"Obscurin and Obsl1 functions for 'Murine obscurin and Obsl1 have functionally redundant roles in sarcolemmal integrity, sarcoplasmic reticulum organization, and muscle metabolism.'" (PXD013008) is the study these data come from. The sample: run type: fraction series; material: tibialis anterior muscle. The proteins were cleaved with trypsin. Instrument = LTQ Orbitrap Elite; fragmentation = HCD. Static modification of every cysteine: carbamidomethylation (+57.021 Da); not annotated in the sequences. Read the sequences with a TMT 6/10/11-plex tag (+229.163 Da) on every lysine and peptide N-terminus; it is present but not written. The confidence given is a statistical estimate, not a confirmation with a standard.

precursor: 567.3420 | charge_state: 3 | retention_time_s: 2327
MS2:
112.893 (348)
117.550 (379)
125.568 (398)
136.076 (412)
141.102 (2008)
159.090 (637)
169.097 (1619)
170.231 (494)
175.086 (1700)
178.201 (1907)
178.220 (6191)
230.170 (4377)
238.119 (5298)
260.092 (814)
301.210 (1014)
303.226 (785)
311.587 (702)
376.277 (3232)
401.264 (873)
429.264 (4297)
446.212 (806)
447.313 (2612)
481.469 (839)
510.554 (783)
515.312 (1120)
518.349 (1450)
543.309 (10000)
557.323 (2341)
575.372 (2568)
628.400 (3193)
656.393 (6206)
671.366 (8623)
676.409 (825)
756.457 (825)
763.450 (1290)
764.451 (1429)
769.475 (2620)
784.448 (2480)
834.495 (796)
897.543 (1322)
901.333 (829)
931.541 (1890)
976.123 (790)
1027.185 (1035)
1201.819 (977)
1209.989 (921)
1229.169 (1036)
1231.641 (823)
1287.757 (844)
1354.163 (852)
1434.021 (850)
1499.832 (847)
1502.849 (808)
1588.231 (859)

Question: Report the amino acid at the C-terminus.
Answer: That is lysine (K).

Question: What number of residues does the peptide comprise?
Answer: 13 residues in total.

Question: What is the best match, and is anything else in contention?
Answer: AQNIIPASTGAAK - 99%

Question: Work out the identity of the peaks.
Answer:
ion	m/z
b3	543.309
b4	656.393
whole tag	230.170
b2	429.264
y1	376.277
a4	628.400
b5	769.475
y2	447.313
y4	575.372
y8	931.541
y3	518.349
y6	763.450
a3	515.312
b1	301.210
a2	401.264
y5	676.409
y7	834.495

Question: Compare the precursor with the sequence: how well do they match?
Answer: Calculated m/z 567.3417 implies an error of +0.4 ppm.

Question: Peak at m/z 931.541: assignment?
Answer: The signal at m/z 931.541 is annotated y8: the last 8 residues (PASTGAAK), charge 1+.